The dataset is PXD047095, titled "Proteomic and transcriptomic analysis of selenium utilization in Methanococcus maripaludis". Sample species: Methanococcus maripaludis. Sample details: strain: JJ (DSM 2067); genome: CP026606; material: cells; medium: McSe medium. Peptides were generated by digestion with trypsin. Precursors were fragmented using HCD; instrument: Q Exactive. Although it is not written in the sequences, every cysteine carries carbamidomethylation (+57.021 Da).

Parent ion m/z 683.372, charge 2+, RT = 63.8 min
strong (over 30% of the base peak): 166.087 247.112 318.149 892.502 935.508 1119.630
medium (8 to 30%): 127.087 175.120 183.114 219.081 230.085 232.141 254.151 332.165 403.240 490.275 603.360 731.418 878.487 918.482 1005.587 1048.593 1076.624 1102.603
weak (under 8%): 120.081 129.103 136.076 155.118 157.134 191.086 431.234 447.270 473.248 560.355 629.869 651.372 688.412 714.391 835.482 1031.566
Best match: VM(ox)ALGFQLSK(carb)GR (confidence 90%)
Modified residues: oxidation on M2 and carbamylation on K10
Elemental formula: C59H100N18O17S
Calculated monoisotopic mass: 1364.7235 Da
Explained intensity: 67%
Protein: Fructose-1,6-bisphosphate aldolase/phosphatase (fbp, A0A2L1C9W3)
Protein positions: 292-303
Protein's organism: Methanococcus maripaludis
Fragment assignments:
120.081,Imm-F
175.120,y1
183.114,b2-CH4SO
191.086,int(M(ox)A-CO)
219.081,int(M(ox)A)
232.141,y2
247.112,b2
254.151,b3-CH4SO
318.149,b3
332.165,int(M(ox)AL)
403.240,y3
431.234,b4
473.248,y4-NH3
490.275,y4
603.360,y5
651.372,parent-CH4SO++
714.391,y6-NH3
731.418,y6
878.487,y7
918.482,y8-NH3
935.508,y8
1031.566,y9-NH3
1048.593,y9
1102.603,y10-NH3
1119.630,y10